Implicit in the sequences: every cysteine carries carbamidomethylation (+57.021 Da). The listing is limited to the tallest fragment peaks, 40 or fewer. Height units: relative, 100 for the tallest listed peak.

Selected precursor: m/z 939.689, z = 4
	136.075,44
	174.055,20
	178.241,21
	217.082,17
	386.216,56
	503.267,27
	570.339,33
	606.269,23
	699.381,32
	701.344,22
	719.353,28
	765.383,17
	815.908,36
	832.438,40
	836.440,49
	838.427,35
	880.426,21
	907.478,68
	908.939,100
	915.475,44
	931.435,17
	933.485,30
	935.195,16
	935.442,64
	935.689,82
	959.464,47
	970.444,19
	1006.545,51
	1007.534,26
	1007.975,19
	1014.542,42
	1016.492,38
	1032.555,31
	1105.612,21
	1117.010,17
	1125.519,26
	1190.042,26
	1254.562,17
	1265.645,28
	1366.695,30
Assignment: YFAHSILTVSEEEW(diox)NTGETYTCVVAHEALPNR
Est. probability: 0.90
Also possible: n/a
Calculated monoisotopic mass: 3754.7210 Da | Explained intensity: 89% | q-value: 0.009 | Protein: Immunoglobulin heavy constant mu (IGHM, P01871) | Location: 392-423 | Taxon: Homo sapiens | Measured neutral mass: 3754.727 Da | Order taken from the database: Y1-S5, S10-E11, A28-L29, P30-R32
Peak labels:
	136.075,44 Imm-Y
	174.055,20 unknown
	178.241,21 unknown
	217.082,17 int. SE
	386.216,56 y3
	503.267,27 unknown
	570.339,33 y5
	606.269,23 b5
	699.381,32 y6
	701.344,22 b6-H2O
	719.353,28 b6
	765.383,17 y13^2+
	815.908,36 y14^2+
	832.438,40 b7
	836.440,49 y7
	838.427,35 unknown
	880.426,21 y15^2+
	907.478,68 y8
	908.939,100 y16^2+
	915.475,44 b8-H2O
	931.435,17 unknown
	933.485,30 b8
	935.195,16 p-H2O^4+
	935.442,64 p-NH3^4+
	935.689,82 p-NH3^4+ 13C
	959.464,47 y17^2+
	970.444,19 b16^2+
	1006.545,51 y9
	1007.534,26 unknown
	1007.975,19 y18-NH3^2+
	1014.542,42 b9-H2O
	1016.492,38 y18^2+
	1032.555,31 b9
	1105.612,21 y10
	1117.010,17 y19-NH3^2+
	1125.519,26 y19^2+
	1190.042,26 y20^2+
	1254.562,17 y21^2+
	1265.645,28 y11
	1366.695,30 y12

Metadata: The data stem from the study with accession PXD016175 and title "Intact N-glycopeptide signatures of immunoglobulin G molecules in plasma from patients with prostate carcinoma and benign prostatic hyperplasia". The biological material was derived from Homo sapiens. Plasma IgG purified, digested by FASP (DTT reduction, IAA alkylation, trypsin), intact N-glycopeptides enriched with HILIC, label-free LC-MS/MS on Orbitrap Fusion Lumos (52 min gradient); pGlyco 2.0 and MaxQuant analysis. The sample: material: blood plasma, purified IgG; clinical group: prostate carcinoma; extract: HILIC N-glycopeptide enrichment. The sample was digested using trypsin. Instrument: Orbitrap Fusion Lumos; fragmentation: HCD.